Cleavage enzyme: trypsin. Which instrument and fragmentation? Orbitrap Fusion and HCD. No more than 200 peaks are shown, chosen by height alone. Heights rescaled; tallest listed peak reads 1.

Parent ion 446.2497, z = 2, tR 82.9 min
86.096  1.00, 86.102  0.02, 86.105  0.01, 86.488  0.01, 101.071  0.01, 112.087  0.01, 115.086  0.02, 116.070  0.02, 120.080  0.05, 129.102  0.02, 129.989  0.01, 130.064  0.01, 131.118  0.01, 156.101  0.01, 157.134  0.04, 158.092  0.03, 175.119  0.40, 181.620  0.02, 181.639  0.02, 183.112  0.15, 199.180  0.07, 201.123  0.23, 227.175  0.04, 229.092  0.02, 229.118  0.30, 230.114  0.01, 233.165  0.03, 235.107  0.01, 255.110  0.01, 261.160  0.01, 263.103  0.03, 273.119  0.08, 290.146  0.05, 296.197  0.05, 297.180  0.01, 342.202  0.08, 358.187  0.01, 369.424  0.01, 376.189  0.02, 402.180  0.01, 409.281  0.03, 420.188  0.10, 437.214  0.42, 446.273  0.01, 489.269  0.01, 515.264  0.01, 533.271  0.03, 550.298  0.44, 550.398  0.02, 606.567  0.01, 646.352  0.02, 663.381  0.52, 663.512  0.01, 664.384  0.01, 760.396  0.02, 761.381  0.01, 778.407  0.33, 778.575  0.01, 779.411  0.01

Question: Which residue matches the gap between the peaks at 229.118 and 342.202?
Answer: Between the peaks lies a gap of 113.084, matching leucine or isoleucine (L/I), for which the residue mass is 113.084.

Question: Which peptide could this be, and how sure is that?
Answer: LDLLFDR (0.99)

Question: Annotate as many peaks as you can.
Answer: 86.096: Imm-L/I; 112.087: Imm-R-NH3; 120.080: Imm-F; 158.092: y1-NH3; 175.119: y1; 199.180: int. LL-CO; 201.123: a2; 227.175: int. LL; 229.118: b2; 233.165: int. LF-CO; 235.107: int. FD-CO; 261.160: int. LF; 263.103: int. FD; 273.119: y2-NH3; 290.146: y2; 342.202: b3; 376.189: int. LFD; 420.188: y3-NH3; 437.214: y3; 489.269: int. DLLF; 533.271: y4-NH3; 550.298: y4; 646.352: y5-NH3; 663.381: y5; 664.384: y5 iso1; 760.396: y6-H2O; 761.381: y6-NH3; 778.407: y6; 779.411: y6 iso1

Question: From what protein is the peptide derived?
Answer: Cytochrome P450, family 706, subfamily A, polypeptide 1 (CYP706A1, F4JLY4), residues 299 to 305 (other genes whose proteins hold it: 9).

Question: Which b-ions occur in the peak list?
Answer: b2 and b3.

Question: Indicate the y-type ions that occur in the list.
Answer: y1, y2, y3, y4, y5 and y6.